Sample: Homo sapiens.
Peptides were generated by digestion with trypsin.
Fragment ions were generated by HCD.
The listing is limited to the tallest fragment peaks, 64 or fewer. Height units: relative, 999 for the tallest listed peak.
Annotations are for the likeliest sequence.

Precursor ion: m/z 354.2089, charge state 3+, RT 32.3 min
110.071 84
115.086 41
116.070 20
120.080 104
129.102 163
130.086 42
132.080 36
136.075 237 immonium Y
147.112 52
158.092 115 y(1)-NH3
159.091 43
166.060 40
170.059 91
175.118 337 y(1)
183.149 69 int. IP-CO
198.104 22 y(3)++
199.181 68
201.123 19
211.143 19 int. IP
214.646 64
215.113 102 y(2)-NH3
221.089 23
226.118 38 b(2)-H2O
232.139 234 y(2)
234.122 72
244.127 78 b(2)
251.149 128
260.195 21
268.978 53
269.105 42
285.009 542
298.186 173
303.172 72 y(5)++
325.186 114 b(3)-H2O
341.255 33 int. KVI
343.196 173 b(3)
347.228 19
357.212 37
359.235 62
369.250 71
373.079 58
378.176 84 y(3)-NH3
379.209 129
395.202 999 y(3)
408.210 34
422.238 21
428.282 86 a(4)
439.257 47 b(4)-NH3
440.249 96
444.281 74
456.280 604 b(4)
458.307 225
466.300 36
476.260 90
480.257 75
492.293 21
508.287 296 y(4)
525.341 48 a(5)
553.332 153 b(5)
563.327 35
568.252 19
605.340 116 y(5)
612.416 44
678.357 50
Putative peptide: DKVIPLYGR [0.99]
Elemental formula: C49H81N13O13; Intensity explained: 57%; From protein: E3 ubiquitin-protein ligase RNF185 (RNF185, Q96GF1); Species: Homo sapiens; Precursor neutral mass: 1059.605 Da; Order not shown by the fragments: D1-K2